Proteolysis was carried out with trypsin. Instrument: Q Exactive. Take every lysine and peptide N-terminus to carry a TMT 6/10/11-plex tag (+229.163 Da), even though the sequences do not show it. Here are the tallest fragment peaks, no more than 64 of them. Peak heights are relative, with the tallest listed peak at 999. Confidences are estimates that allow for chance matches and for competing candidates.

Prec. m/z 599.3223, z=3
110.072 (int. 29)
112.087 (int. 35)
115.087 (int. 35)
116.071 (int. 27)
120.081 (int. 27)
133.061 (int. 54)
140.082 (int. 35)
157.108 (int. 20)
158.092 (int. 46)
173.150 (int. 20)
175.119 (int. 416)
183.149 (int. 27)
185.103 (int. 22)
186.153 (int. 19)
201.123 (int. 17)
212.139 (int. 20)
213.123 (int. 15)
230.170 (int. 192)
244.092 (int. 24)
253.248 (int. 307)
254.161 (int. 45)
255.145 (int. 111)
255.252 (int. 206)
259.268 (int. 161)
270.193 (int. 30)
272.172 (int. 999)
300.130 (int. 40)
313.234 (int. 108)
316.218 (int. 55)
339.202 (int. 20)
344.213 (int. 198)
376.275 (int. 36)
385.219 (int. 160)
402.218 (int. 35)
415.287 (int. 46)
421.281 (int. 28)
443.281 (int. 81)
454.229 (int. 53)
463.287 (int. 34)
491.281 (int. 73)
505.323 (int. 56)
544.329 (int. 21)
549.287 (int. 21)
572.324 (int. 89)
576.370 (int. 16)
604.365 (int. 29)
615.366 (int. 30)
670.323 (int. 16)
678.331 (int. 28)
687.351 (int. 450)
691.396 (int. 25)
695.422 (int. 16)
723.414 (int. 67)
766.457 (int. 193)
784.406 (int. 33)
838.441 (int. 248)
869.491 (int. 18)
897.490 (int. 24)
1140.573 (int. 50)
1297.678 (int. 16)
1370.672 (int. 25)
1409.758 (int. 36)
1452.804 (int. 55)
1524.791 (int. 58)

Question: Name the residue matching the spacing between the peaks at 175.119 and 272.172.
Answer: The distance between the peaks is 97.053, which fits the residue mass of proline (P), 97.053.

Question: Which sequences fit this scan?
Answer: NVEDPLQDIRDPR (confidence 0.99)

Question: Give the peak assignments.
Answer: 175.12 y(1), 272.17 y(2), 344.21 b(1), 443.28 b(2), 572.32 b(3), 687.35 b(4), 784.41 b(5), 897.49 b(6), 1140.57 b(8), 1409.76 b(10), 1524.79 b(11), 157.11 y(1)-H2O, 158.09 y(1)-NH3, 254.16 y(2)-H2O, 255.15 y(2)-NH3, 670.32 b(4)-NH3, 316.22 a(1), 415.29 a(2), 544.33 a(3), 869.49 a(6), 244.09 internal-QD, 270.19 internal-IR, 339.20 internal-PLQ, 385.22 internal-DIR, 454.23 internal-DPLQ, 723.41 internal-PLQDIR, 112.09 immonium R-NH3, 230.17 tag ion

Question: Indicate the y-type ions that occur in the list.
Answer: y1 and y2.

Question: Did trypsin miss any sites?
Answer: Count: 1. Location: after R10.